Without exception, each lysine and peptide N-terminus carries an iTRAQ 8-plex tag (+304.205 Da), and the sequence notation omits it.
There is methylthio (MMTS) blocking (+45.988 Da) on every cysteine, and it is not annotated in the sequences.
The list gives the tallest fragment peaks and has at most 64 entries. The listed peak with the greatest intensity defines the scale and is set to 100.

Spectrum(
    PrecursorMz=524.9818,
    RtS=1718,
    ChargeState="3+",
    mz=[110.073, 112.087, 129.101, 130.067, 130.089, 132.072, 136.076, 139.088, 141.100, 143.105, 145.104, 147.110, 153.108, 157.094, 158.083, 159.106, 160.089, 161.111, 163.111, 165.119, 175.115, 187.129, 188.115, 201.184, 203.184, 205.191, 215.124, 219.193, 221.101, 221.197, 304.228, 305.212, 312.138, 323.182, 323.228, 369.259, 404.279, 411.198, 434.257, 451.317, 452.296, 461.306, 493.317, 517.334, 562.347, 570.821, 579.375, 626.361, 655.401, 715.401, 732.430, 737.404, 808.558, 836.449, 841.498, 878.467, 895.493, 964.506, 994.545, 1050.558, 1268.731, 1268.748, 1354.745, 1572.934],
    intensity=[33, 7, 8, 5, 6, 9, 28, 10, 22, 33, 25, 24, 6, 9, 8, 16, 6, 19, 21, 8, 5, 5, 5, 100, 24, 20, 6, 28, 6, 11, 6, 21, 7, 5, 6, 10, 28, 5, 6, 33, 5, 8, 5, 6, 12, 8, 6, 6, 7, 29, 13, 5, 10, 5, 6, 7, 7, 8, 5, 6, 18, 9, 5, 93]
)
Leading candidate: VGRDYVQK
Reliability: high
Other contenders: nothing close
Modifications: only the fixed ones; Intensity explained: 33%; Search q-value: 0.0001; Measured neutral mass: 1571.924 Da; Residues whose order the peaks leave open: R3-D4
Peak identities: precursor (1572.934) | y1 (451.317) | b4-NH3 (715.401) | imm(Y) (136.076) | b1 (404.279) | intact tag (305.212) | b4 (732.430) | y2-NH3 (562.347) | b2 (461.306) | imm(R-NH3) (112.087) | b5 (895.493) | b5-NH3 (878.467) | y2 (579.375) | y4 (841.498) | b6 (994.545)

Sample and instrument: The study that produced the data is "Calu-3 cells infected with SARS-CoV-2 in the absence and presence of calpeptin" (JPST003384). Derived from Homo sapiens. Conditions of this sample: strain: Calu-3; material: cells. The digesting enzyme was trypsin. Source instrument: TripleTOF 5600.